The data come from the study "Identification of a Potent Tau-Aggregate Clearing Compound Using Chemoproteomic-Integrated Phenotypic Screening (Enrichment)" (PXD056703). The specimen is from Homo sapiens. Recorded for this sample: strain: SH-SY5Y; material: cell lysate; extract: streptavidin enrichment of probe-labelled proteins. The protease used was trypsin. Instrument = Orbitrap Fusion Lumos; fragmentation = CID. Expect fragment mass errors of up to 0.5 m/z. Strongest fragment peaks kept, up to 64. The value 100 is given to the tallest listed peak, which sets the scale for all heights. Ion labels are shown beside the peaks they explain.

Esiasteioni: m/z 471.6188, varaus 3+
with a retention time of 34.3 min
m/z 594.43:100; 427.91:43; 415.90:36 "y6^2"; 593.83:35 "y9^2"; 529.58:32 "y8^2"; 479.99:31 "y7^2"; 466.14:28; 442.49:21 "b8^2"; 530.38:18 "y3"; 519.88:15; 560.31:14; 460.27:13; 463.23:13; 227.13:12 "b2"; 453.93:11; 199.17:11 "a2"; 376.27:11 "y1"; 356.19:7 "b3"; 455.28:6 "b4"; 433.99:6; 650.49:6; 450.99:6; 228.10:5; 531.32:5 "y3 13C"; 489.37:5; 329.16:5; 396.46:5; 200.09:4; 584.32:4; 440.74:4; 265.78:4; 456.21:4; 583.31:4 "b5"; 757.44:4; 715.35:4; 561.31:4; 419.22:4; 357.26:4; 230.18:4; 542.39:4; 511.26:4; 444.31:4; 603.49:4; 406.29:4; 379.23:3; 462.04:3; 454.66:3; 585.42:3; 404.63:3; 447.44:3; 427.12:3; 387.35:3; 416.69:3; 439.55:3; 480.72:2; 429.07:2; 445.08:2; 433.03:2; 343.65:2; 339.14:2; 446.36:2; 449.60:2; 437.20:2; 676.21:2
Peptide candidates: {"LLEVQGSRPGK(+229.16)": "99%"}
Mods: a TMT 6/10/11-plex tag on K11; Chemical formula: C59[13C]4H110N17[15N]O18; Explained intensity: 37%; Backbone bonds with an ion: 6 of 10; Species: Homo sapiens